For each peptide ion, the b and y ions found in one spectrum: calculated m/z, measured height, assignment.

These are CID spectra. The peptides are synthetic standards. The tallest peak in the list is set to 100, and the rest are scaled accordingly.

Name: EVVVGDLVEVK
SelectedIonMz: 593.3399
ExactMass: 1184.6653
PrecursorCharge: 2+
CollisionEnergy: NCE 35
mz: [229.118, 246.181, 328.187, 375.224, 380.216, 427.255, 429.750, 474.292, 479.284, 484.277, 528.819, 587.376, 702.403, 712.388, 759.425, 811.456, 858.493, 940.499, 957.562, 1039.567]
intensity: [8, 5, 10, 11, 1, 8, 5, 10, 18, 5, 4, 6, 9, 3, 100, 6, 43, 3, 21, 3]
annotation: ["b2+", "y2+", "b3+", "y3+", "y7++", "b4+", "y8++", "y4+", "y9++", "b5+", "y10++", "y5+", "y6+", "b7+", "y7+", "b8+", "y8+", "b9+", "y9+", "b10+"]

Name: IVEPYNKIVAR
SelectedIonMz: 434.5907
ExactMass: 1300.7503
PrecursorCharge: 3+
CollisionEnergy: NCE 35
mz: [173.116, 175.119, 213.160, 229.658, 246.156, 293.705, 342.202, 345.224, 350.727, 422.732, 458.309, 479.274, 480.785, 528.808, 545.306, 564.327, 586.404, 594.840, 602.318, 700.446, 716.361, 844.456, 957.540]
intensity: [3, 13, 43, 7, 22, 6, 30, 46, 22, 42, 45, 13, 60, 28, 100, 5, 8, 55, 15, 2, 1, 5, 2]
annotation: ["y3++", "y1+", "b2+", "y4++", "y2+", "y5++", "b3+", "y3+", "y6++", "b7++", "y4+", "b8++", "y8++", "b9++", "y9++", "b10++", "y5+", "y10++", "b5+", "y6+", "b6+", "b7+", "b8+"]

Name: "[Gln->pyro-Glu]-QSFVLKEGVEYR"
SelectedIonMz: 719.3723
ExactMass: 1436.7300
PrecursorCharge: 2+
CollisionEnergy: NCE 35
mz: [338.182, 346.140, 408.219, 440.730, 445.208, 467.225, 497.272, 546.806, 550.785, 558.292, 566.293, 620.340, 623.315, 663.856, 686.387, 752.357, 815.430, 872.451, 880.452, 971.520, 993.536, 1092.605, 1100.562, 1263.626]
intensity: [43, 11, 1, 6, 57, 13, 14, 9, 3, 12, 8, 9, 76, 4, 13, 100, 22, 2, 84, 2, 48, 3, 9, 3]
annotation: ["y2+", "b3+", "b7++", "y7++", "b4+", "y3+", "y8++", "y9++", "b10++", "b5+", "y4+", "y10++", "y5+", "y11++", "b6+", "y6+", "b7+", "b8+", "y7+", "b9+", "y8+", "y9+", "b10+", "b11+"]